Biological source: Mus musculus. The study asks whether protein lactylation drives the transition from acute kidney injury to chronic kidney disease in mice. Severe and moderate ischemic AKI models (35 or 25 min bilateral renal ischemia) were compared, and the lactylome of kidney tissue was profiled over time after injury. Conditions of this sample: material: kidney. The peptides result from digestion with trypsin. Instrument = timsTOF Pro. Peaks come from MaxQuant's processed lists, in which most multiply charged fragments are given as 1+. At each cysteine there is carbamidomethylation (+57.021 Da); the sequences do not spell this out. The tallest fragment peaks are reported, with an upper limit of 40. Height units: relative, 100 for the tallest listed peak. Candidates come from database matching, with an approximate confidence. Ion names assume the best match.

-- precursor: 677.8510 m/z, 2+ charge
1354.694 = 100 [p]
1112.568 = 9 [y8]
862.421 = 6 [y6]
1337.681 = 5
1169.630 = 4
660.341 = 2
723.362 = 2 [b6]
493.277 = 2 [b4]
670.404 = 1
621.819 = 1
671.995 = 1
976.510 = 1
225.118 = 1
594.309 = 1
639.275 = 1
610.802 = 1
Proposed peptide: LEHLTENK(hib)ER
Match probability: 40%
Runners-up: another sequence or form (60%)
Measured neutral mass: 1353.687 Da